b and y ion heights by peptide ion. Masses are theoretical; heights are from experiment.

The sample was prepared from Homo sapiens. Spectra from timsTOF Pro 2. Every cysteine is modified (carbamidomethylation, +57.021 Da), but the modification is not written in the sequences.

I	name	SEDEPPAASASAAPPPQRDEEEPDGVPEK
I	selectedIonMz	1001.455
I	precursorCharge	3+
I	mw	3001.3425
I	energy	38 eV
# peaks
> moz 332.109; intensity 882; ann b3
> moz 373.208; intensity 827; ann y3
> moz 461.151; intensity 355; ann b4
> moz 529.298; intensity 668; ann y5
> moz 558.204; intensity 460; ann b5
> moz 655.257; intensity 643; ann b6
> moz 726.294; intensity 558; ann b7
> moz 797.331; intensity 313; ann b8
> moz 909.929; intensity 570; ann y16(2+)
> moz 1002.451; intensity 527; ann b20(2+)
> moz 1060.000; intensity 999; ann y20(2+)
> moz 1103.517; intensity 662; ann y21(2+)
> moz 1113.469; intensity 656; ann b12
> moz 1139.035; intensity 509; ann y22(2+)
> moz 1174.554; intensity 257; ann y23(2+)
> moz 1184.507; intensity 233; ann b13
> moz 1271.606; intensity 405; ann y25(2+)

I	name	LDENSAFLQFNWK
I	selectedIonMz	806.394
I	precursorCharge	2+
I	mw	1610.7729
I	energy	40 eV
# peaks
> moz 229.118; intensity 265; ann b2
> moz 333.192; intensity 448; ann y2
> moz 358.161; intensity 248; ann b3
> moz 447.235; intensity 404; ann y3
> moz 472.204; intensity 380; ann b4
> moz 559.236; intensity 549; ann b5
> moz 594.303; intensity 999; ann y4
> moz 630.273; intensity 434; ann b6
> moz 722.362; intensity 838; ann y5
> moz 777.341; intensity 358; ann b7
> moz 835.446; intensity 944; ann y6
> moz 890.425; intensity 156; ann b8
> moz 982.515; intensity 840; ann y7
> moz 1018.484; intensity 156; ann b9
> moz 1053.552; intensity 652; ann y8
> moz 1140.584; intensity 314; ann y9
> moz 1165.552; intensity 150; ann b10
> moz 1254.627; intensity 158; ann y10
> moz 1383.669; intensity 658; ann y11
> moz 1498.696; intensity 104; ann y12

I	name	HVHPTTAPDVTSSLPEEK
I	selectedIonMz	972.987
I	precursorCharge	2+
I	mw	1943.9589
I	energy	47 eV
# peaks
> moz 374.194; intensity 620; ann b3
> moz 405.198; intensity 999; ann y3
> moz 502.251; intensity 992; ann y4
> moz 572.294; intensity 723; ann b5
> moz 615.335; intensity 840; ann y5
> moz 673.342; intensity 723; ann b6
> moz 702.367; intensity 531; ann y6
> moz 744.379; intensity 400; ann b7
> moz 789.399; intensity 572; ann y7
> moz 841.432; intensity 62; ann b8
> moz 890.447; intensity 138; ann y8
> moz 956.458; intensity 648; ann b9
> moz 989.515; intensity 551; ann y9
> moz 1201.595; intensity 324; ann y11
> moz 1272.632; intensity 338; ann y12
> moz 1330.639; intensity 475; ann b13
> moz 1373.679; intensity 544; ann y13
> moz 1571.780; intensity 379; ann y15
> moz 1669.818; intensity 131; ann b16

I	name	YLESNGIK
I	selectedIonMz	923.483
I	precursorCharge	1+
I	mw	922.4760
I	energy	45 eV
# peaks
> moz 406.197; intensity 935; ann b3
> moz 518.293; intensity 999; ann y5
> moz 647.336; intensity 704; ann y6
> moz 664.294; intensity 730; ann b6
> moz 760.420; intensity 563; ann y7
> moz 777.378; intensity 429; ann b7

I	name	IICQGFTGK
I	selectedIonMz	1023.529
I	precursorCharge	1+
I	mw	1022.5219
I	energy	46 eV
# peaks
> moz 509.272; intensity 934; ann y5
> moz 637.330; intensity 921; ann y6
> moz 719.354; intensity 999; ann b6
> moz 797.361; intensity 908; ann y7
> moz 820.402; intensity 921; ann b7

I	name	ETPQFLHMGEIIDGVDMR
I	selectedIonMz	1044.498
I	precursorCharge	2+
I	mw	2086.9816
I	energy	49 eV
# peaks
> moz 456.209; intensity 699; ann b4
> moz 520.255; intensity 456; ann y4
> moz 577.276; intensity 341; ann y5
> moz 716.361; intensity 999; ann b6
> moz 805.387; intensity 416; ann y7
> moz 853.420; intensity 225; ann b7
> moz 918.471; intensity 335; ann y8
> moz 1041.482; intensity 485; ann b9
> moz 1047.514; intensity 52; ann y9
> moz 1104.535; intensity 739; ann y10
> moz 1235.576; intensity 58; ann y11
> moz 1372.635; intensity 254; ann y12

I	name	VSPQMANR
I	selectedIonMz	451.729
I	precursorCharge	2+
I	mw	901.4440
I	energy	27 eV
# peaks
> moz 360.199; intensity 478; ann y3
> moz 491.239; intensity 999; ann y4
> moz 543.260; intensity 581; ann b5
> moz 619.298; intensity 593; ann y5
> moz 716.351; intensity 315; ann y6
> moz 803.383; intensity 466; ann y7

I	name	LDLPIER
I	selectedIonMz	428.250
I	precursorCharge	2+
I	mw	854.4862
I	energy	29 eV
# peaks
> moz 304.162; intensity 319; ann y2
> moz 417.246; intensity 261; ann y3
> moz 514.298; intensity 999; ann y4
> moz 627.382; intensity 844; ann y5
> moz 742.409; intensity 268; ann y6